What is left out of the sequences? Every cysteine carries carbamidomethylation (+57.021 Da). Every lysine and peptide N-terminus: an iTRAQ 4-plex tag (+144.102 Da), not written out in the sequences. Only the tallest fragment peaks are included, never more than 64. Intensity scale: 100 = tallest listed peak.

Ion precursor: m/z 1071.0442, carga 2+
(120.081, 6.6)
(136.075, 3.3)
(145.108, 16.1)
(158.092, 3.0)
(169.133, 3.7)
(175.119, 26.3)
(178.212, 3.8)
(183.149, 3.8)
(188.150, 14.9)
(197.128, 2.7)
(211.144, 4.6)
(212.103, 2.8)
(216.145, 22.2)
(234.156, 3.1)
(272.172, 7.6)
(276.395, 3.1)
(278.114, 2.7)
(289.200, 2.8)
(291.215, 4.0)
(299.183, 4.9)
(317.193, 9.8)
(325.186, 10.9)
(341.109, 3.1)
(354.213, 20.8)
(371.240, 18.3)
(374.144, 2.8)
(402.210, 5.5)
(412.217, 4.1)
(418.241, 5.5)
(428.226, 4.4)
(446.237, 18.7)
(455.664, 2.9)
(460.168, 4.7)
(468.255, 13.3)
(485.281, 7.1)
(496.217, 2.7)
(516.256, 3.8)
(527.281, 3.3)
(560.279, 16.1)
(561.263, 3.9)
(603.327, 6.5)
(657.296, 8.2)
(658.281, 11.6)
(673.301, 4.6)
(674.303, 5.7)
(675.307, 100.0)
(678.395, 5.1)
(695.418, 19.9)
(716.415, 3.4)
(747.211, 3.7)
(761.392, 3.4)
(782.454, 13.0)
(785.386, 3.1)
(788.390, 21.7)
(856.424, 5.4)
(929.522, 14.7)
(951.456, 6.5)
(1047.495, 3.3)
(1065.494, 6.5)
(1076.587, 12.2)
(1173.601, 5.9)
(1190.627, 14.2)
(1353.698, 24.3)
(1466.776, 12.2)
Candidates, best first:
1. ATENDIYNFFSPLNPVR | 99%
PTMs: only the fixed ones
Chemical formula: C95[13C]3H145N24[15N]O29
Monoisotopic mass: 2140.0711 Da
Precursor mass error: +1.3 ppm
Intensity explained: 87%
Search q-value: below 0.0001
Order taken from the database: P12-L13, P15-V16
Marked peaks:
imm F: 120.081
imm Y: 136.075
intact tag: 145.108
y1-NH3: 158.092
int. PV-CO: 169.133
y1: 175.119
int. PL-CO: 183.149
a1: 188.150
int. PV: 197.128
int. PL: 211.144
int. NP: 212.103
b1: 216.145
int. YN: 278.114
a2: 289.200
b2-H2O: 299.183
b2: 317.193
int. PLN: 325.186
y3-NH3: 354.213
y3: 371.240
int. SPLN: 412.217
a3: 418.241
b3-H2O: 428.226
b3: 446.237
int. TEND: 460.168
y4-NH3: 468.255
y4: 485.281
int. NFFS: 496.217
b4: 560.279
b5-H2O: 657.296
b5-NH3: 658.281
b5: 675.307
y6-NH3: 678.395
y6: 695.418
y7: 782.454
b6: 788.390
y8: 929.522
b7: 951.456
b8-H2O: 1047.495
b8: 1065.494
y9: 1076.587
y10-NH3: 1173.601
y10: 1190.627
y11: 1353.698
y12: 1466.776

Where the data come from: Biological source: Mus musculus. Sample details: material: sperm; itraq mix: Cmtm4 knockout and wild type. The protease here was trypsin. The instrument in this experiment was Q Exactive.